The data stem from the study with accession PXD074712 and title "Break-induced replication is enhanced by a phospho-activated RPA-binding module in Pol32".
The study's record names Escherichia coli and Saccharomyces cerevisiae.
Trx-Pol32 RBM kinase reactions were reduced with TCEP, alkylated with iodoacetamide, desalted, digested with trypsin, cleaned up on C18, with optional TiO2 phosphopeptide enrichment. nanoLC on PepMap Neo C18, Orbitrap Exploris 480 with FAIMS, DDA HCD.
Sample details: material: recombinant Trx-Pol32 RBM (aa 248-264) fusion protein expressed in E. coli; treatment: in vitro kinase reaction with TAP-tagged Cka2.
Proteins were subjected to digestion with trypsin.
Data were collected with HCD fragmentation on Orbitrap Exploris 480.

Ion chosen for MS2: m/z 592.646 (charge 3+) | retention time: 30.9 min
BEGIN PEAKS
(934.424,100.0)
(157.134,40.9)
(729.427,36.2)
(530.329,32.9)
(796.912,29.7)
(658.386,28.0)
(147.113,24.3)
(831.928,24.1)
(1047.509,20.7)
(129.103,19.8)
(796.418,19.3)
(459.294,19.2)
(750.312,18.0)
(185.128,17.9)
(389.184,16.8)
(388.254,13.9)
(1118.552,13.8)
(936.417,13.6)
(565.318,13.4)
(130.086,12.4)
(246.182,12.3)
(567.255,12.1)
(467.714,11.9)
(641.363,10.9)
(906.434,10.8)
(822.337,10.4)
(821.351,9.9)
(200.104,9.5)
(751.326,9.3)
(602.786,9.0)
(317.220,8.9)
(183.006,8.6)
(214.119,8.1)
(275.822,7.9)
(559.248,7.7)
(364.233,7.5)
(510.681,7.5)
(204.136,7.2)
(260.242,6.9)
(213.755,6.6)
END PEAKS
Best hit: LAGYRDEEIAQAAAAVK (very high)
PTMs: none | Calculated mass: 1774.9214 Da | Share of listed intensity explained: 71% | Cleavages seen: 11 of 16 | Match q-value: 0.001 | Observed mass: 1774.916 Da | Specificity: one end was not made by the enzyme | Order not fixed by the main ion series: G3-E8
Labelled peaks: 147.113 -> y1, 246.182 -> y2, 317.220 -> y3, 388.254 -> y4, 459.294 -> y5, 530.329 -> y6, 658.386 -> y7, 729.427 -> y8, 796.418 -> y15^2, 831.928 -> y16^2, 185.128 -> b2, 934.424 -> b8, 467.714 -> b8^2, 1047.509 -> b9, 1118.552 -> b10, 129.103 -> y1-H2O, 130.086 -> y1-NH3, 641.363 -> y7-NH3, 157.134 -> a2, 906.434 -> a8, 200.104 -> int(AQ), 214.119 -> int(AAA)